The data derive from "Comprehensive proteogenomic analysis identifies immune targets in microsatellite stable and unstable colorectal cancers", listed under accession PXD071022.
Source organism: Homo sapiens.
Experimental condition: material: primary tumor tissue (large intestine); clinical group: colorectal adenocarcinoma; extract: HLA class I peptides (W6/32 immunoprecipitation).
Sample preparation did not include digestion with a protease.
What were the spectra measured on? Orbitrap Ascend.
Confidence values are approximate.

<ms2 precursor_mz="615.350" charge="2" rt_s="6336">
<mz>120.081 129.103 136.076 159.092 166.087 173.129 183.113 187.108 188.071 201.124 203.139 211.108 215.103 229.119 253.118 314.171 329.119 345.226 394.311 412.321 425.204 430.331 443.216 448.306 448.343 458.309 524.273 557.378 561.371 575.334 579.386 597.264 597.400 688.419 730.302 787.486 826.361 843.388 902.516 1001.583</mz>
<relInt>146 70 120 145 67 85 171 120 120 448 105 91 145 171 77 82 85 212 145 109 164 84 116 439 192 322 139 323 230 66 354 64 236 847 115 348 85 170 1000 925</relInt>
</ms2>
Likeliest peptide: EVVDVMVIGRL
Assignment confidence: confident
Elemental formula: C54H96N14O16S; Bonds covered: 7 of 10; Observed mass: 1228.685 Da
Identified fragments: y8 = 902.52, y9 = 1001.58, y6 = 688.42, a2 = 201.12, y7 = 787.49, y5 = 557.38, y4 = 458.31, y3 = 345.23, b2 = 229.12, b4-H2O = 425.20, int VD = 215.10, b5-H2O = 524.27, int VD-CO = 187.11, b4 = 443.22, b2-H2O = 211.11, int VVD = 314.17